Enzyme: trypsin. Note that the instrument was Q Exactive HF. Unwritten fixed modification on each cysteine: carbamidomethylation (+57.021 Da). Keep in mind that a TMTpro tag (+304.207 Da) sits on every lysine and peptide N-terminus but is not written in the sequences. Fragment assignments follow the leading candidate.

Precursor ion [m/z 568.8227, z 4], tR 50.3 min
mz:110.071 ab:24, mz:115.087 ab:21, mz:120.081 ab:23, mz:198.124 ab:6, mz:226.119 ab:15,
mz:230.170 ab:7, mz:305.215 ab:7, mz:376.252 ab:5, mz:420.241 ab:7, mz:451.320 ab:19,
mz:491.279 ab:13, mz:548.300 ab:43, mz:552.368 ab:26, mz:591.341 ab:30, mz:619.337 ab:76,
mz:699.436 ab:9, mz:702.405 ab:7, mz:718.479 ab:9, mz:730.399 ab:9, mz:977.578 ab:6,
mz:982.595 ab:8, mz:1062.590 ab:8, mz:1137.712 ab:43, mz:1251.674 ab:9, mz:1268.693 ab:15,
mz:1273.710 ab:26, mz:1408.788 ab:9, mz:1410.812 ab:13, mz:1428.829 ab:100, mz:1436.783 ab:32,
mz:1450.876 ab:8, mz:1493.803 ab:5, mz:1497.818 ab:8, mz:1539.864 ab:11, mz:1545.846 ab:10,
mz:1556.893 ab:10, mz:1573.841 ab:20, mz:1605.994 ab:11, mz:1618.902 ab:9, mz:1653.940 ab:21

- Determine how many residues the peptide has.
  15 residues.

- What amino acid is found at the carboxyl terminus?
  That is lysine (K).

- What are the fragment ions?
  451.32: y1 +K, 552.37: y2 +T, 699.44: y3 +F, 1062.59: y6 +PEH, 1428.83: y9 +PLR, 1556.89: y10 +Q, 1653.94: y11 +P, 376.25: b1 +A, 491.28: b2 +D, 548.30: b3 +G, 619.34: b4 +A, 1436.78: b11, 1573.84: b12 +H, 1410.81: y9-H2O, 1539.86: y10-NH3, 591.34: a4, 1408.79: a11, 1545.85: a12, 198.12: int PQ-CO, 226.12: int PQ, 730.40: int PLRPEH, 110.07: Imm-H, 120.08: Imm-F, 305.22: intact tag

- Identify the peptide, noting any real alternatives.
  ADGAPQPLRPEHFTK, probability 99%

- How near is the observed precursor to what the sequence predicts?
  Against the calculated m/z of 568.8228, the error is -0.2 ppm.

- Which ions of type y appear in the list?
  y1, y2, y3, y6, y9, y10 and y11.

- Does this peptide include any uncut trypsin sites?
  No missed cleavages.